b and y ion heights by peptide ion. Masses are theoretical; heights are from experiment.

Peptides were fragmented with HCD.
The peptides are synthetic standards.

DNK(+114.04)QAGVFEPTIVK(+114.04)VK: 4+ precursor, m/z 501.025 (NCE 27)
1301.612 [10] "b11"
1174.683 [30] "y9"
1103.512 [140] "b9"
1027.615 [90] "y8"
974.469 [80] "b8"
898.572 [609] "y7"
827.401 [170] "b7"
801.519 [140] "y6"
728.332 [160] "b6"
700.472 [400] "y5"
671.311 [60] "b5"
665.890 [60] "y11++"
651.310 [40] "b11++"
637.379 [20] "y10++"
600.274 [160] "b4"
587.845 [80] "y9++"
587.388 [999] "y4"
552.259 [60] "b9++"
514.311 [10] "y8++"
488.319 [679] "y3"
487.738 [40] "b8++"
472.215 [180] "b3"
449.790 [959] "y7++"
364.670 [40] "b6++"
350.739 [60] "y5++"
336.159 [60] "b5++"
300.640 [100] "b4++"
294.197 [110] "y4++"
246.181 [170] "y2"
244.663 [20] "y3++"
236.611 [90] "b3++"
230.077 [120] "b2"
147.113 [110] "y1"

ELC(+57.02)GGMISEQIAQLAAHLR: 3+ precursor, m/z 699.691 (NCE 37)
1449.817 [80] "y13"
1336.733 [290] "y12"
1249.701 [120] "y11"
1120.659 [220] "y10"
992.600 [350] "y9"
879.516 [999] "y8"
847.954 [30] "y16++"
808.479 [460] "y7"
680.420 [400] "y6"
668.870 [50] "y12++"
648.248 [30] "b6"
567.336 [450] "y5"
496.299 [280] "y4"
425.262 [190] "y3"
403.165 [30] "b3"
288.203 [100] "y2"
243.134 [110] "b2"
175.119 [200] "y1"

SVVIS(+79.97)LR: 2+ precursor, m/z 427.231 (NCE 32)
679.343 [80] "b6"
667.354 [250] "y5"
568.285 [60] "y4"
455.201 [210] "y3"
334.181 [60] "y5++"
288.203 [290] "y2"
286.176 [80] "b3"
187.108 [999] "b2"
175.119 [470] "y1"

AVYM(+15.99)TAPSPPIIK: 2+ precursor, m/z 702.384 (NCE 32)
1233.655 [70] "y11"
1070.591 [100] "y10"
923.556 [410] "y9"
837.381 [10] "b8"
822.508 [300] "y8"
751.471 [999] "y7"
654.419 [60] "y6"
653.296 [30] "b6"
617.331 [30] "y11++"
582.259 [30] "b5"
567.386 [649] "y5"
535.799 [20] "y10++"
481.212 [50] "b4"
470.334 [80] "y4"
376.239 [20] "y7++"
373.281 [10] "y3"
334.176 [160] "b3"
260.197 [70] "y2"
171.113 [110] "b2"
147.113 [90] "y1"

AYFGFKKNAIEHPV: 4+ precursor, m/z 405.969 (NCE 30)
1027.536 [20] "b9"
907.500 [90] "y8"
779.405 [90] "y7"
693.880 [250] "y12++"
665.362 [60] "y6"
635.335 [20] "b11++"
620.346 [609] "y11++"
594.325 [70] "y5"
591.835 [70] "y10++"
570.814 [50] "b10++"
518.301 [120] "y9++"
517.277 [60] "y13+++"
481.241 [130] "y4"
462.922 [190] "y12+++"
454.253 [30] "y8++"
413.900 [20] "y11+++"
352.198 [80] "y3"
345.870 [40] "y9+++"
333.184 [10] "y6++"
235.108 [90] "b2"
215.139 [999] "y2"
118.086 [30] "y1"

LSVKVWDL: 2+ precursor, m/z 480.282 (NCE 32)
846.472 [579] "y7"
828.461 [380] "b7"
759.440 [480] "y6"
713.434 [120] "b6"
660.372 [999] "y5"
527.355 [430] "b5"
433.208 [160] "y3"
428.287 [160] "b4"
414.734 [40] "b7++"
357.221 [90] "b6++"
247.129 [330] "y2"
201.123 [749] "b2"
132.102 [709] "y1"

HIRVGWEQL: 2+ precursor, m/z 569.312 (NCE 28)
1006.522 [90] "b8"
1000.557 [240] "y8"
887.473 [380] "y7"
878.463 [440] "b7"
749.421 [150] "b6"
731.372 [30] "y6"
563.341 [60] "b5"
506.320 [40] "b4"
503.764 [999] "b8++"
439.735 [310] "b7++"
407.251 [90] "b3"
389.203 [20] "y3"
375.214 [50] "b6++"
260.160 [100] "y2"
251.150 [190] "b2"
132.102 [50] "y1"

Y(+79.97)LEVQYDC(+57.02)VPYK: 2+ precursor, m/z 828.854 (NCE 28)
1300.588 [250] "y10"
1171.545 [629] "y9"
1072.477 [969] "y8"
944.418 [749] "y7"
781.355 [230] "y6"
666.328 [150] "y5"
586.276 [50] "y9++"
486.164 [300] "b3"
407.229 [889] "y3"
357.121 [999] "b2"
310.176 [70] "y2"
147.113 [160] "y1"

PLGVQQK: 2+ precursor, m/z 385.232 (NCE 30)
672.404 [759] "y6"
559.320 [999] "y5"
502.298 [70] "y4"
403.230 [120] "y3"
367.234 [60] "b4"
275.171 [240] "y2"
268.166 [170] "b3"
211.144 [200] "b2"
147.113 [220] "y1"

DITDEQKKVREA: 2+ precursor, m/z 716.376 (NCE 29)
1203.633 [222] "y10"
1102.585 [222] "y9"
987.558 [111] "y8"
858.516 [222] "y7"
730.457 [222] "y6"
671.852 [222] "b11++"
658.862 [444] "y11++"
607.330 [222] "b10++"
602.320 [999] "y10++"
551.796 [222] "y9++"
494.283 [222] "y8++"
474.267 [222] "y4"
375.199 [222] "y3"
229.118 [222] "b2"

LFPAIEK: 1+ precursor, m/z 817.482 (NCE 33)
704.398 [90] "y6"
671.376 [20] "b6"
557.329 [999] "y5"
542.334 [50] "b5"
460.277 [60] "y4"
429.250 [190] "b4"
389.239 [220] "y3"
358.213 [70] "b3"
276.155 [160] "y2"
261.160 [140] "b2"
147.113 [60] "y1"

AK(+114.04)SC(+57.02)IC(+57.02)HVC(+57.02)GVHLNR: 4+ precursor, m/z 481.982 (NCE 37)
1251.583 [80] "y10"
1091.553 [140] "y9"
954.494 [509] "y8"
855.425 [999] "y7"
806.369 [140] "y13++"
762.853 [130] "y12++"
695.395 [450] "y6"
682.837 [250] "y11++"
674.329 [40] "b5"
638.373 [80] "y5"
626.295 [450] "y10++"
615.762 [30] "b9++"
561.245 [30] "b4"
546.280 [509] "y9++"
539.305 [709] "y4"
537.915 [190] "y13+++"
508.904 [130] "y12+++"
486.213 [20] "b7++"
477.751 [170] "y8++"
455.561 [30] "y11+++"
428.216 [240] "y7++"
417.866 [50] "y10+++"
402.246 [679] "y3"
401.214 [40] "b3"
364.522 [50] "y9+++"
348.201 [40] "y6++"
319.690 [20] "y5++"
314.182 [70] "b2"
289.162 [260] "y2"
270.156 [420] "y4++"
175.119 [270] "y1"

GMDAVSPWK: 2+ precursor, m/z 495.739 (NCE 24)
844.366 [10] "b8"
802.409 [999] "y7"
687.382 [250] "y6"
616.345 [300] "y5"
561.234 [20] "b6"
517.277 [420] "y4"
474.202 [70] "b5"
467.229 [30] "y8++"
430.245 [150] "y3"
401.708 [20] "y7++"
375.133 [130] "b4"
333.192 [30] "y2"
304.096 [220] "b3"
189.069 [220] "b2"
147.113 [40] "y1"